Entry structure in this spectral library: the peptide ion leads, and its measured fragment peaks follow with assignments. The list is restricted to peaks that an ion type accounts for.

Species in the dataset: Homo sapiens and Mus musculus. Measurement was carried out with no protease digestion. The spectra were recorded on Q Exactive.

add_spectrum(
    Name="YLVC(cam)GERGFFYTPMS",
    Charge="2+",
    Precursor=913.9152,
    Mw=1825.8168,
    peak_list=[(104.053, 7, "M immonium"), (120.081, 15, "F immonium"), (136.075, 34, "Y immonium"), (171.112, 3, "int(TP-28)"), (181.096, 3, "int(TP-18)"), (199.107, 5, "int(TP)"), (201.105, 43, "int(PM-28)"), (219.079, 3, "y2-18"), (229.100, 54, "int(PM)"), (237.090, 17, "y2"), (249.159, 24, "a2"), (277.154, 25, "b2"), (316.132, 10, "y3-18"), (334.142, 100, "y3"), (435.190, 17, "y4"), (878.420, 6, "b7"), (1054.512, 13, "a9"), (1082.508, 18, "b9"), (1201.578, 12, "a10"), (1217.538, 5, "y10-17"), (1229.573, 26, "b10"), (1291.579, 5, "y11"), (1364.649, 20, "a11"), (1392.642, 27, "b11"), (1465.688, 67, "a12"), (1475.678, 35, "b12-18"), (1493.687, 96, "b12"), (1550.672, 9, "y13"), (1572.725, 5, "b13-18")]
)
Chance of being right: 0.99